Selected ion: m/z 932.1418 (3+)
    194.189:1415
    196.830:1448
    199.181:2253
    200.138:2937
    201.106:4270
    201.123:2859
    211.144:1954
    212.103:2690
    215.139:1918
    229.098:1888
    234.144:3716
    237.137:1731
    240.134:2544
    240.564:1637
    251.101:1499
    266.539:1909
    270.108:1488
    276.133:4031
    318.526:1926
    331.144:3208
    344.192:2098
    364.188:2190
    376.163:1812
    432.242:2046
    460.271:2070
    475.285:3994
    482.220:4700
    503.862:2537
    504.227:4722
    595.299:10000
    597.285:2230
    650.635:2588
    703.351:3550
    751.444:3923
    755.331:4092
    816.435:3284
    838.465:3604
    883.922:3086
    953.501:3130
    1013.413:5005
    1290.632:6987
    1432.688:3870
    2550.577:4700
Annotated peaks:
- 234.144: y2 +SK
- 475.285: y4 +LQ
- 751.444: y6 +YI
- 838.465: y7 +S
- 237.137: b2 +HV
- 482.220: b4 +NM
- 595.299: b5 +I
- 755.331: b6 +C(cam)
- 1013.413: b10
- 344.192: y3-18
- 331.144: int(IC(cam)G)
- 364.188: int(LSY)
- 504.227: int(PMFQ)
Best candidate: HVNMIC(cam)GGSGITPMFQLLSYILQSK (90%)
Calculated mass: 2793.4016 Da
Matched intensity: 40%
Source protein: NADH-cytochrome b5 reductase (G4LXR9)
Species: Schistosoma mansoni
Measured neutral mass: 2793.404 Da
Stretches of unproven order: H1-V2, N3-M4, G7-G10, I11-L18, Y20-I21, L22-Q23, S24-K25

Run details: The sample was taken from Schistosoma mansoni. Sample details: material: male head; time: adult, 45 days after mouse infection; sex: male. The protease here was trypsin.